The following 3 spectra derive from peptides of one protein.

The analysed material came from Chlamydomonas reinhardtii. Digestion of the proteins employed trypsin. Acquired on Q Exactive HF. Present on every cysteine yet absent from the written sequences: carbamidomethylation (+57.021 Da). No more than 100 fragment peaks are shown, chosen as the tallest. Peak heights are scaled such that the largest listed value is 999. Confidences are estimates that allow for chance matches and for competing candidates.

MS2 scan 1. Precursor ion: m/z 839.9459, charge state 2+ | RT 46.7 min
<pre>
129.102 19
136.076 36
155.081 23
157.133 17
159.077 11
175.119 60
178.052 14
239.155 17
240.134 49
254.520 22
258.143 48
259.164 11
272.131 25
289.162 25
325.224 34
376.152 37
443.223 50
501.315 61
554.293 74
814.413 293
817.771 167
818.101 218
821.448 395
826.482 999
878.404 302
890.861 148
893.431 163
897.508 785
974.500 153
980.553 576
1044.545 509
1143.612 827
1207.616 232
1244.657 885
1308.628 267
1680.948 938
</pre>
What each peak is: a2 129.102, immonium Y 136.076, y1 175.119, b3-H2O 240.134, b3 258.143, y2-NH3 272.131, y2 289.162, y4 501.315, y7 826.482, y8 897.508, y9-CH4SO 980.553, y9 1044.545, y10-CH4SO 1143.612, y10 1207.616, y11-CH4SO 1244.657
Suggested sequence: VGTLTYM[+15.9949]APEVLVNR (confidence 0.99)

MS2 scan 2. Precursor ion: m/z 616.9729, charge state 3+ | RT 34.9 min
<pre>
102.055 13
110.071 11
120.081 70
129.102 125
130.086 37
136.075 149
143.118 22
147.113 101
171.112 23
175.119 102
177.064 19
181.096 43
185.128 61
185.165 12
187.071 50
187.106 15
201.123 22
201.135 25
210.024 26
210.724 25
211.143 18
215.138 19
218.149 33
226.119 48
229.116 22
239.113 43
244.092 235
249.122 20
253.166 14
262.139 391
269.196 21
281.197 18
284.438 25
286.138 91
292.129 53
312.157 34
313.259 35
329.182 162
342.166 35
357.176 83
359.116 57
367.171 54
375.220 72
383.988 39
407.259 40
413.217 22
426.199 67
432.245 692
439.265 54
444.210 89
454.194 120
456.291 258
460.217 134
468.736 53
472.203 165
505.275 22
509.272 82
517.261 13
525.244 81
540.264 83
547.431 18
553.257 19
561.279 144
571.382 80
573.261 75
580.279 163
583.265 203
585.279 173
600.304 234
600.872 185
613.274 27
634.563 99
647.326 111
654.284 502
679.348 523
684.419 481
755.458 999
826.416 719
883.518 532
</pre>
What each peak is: immonium E 102.055, immonium H 110.071, immonium F 120.081, immonium Y 136.075, y1 175.119, b2 239.113, b3 367.171, b5 525.244, y4 580.279, b6 654.284, y5 679.348, y6 826.416
Suggested sequence: THQSAELQQFVQNYR (confidence 0.99)

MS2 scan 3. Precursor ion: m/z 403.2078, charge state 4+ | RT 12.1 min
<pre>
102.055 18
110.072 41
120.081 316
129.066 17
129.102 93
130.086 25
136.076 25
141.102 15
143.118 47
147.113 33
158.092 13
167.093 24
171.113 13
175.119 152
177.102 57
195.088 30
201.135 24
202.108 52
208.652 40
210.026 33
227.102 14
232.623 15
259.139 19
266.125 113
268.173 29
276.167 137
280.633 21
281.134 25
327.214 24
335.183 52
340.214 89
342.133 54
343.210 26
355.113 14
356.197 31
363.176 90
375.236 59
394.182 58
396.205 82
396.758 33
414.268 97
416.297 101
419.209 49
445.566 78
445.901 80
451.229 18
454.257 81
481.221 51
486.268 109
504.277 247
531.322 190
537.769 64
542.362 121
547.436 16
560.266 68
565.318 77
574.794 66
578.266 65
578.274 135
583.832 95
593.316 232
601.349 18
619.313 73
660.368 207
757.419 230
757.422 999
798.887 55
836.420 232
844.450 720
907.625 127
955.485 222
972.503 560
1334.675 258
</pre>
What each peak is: immonium E 102.055, immonium H 110.072, immonium F 120.081, b2 129.066, y1-NH3 158.092, GH-CO internal 167.093, y1 175.119, GH internal 195.088, y3++ 208.652, PE internal 227.102, HQ internal 266.125, PAGH internal 363.176, AGHQ internal 394.182, y3 416.297, y12+++ 445.566, y12+++ M+1 445.901, y4 531.322, y10-H2O++ 574.794, PAGHQS internal 578.266, y11++ 619.313, y5 660.368, y6 757.419, y7 844.450, y8-NH3 955.485, y8 972.503, y12 1334.675
Suggested sequence: AGFPAGHQSPEDIKR (confidence 0.99)

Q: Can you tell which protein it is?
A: Protein kinase domain-containing protein (CHLRE_11g481000v5, A0A2K3D8P8).

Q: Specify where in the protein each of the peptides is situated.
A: VGTLTYMAPEVLVNR (171-185), AGFPAGHQSPEDIKR (296-310), THQSAELQQFVQNYR (351-365).

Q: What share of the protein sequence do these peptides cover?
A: Of the 365 residues in the protein, the peptides cover 45, or 12%.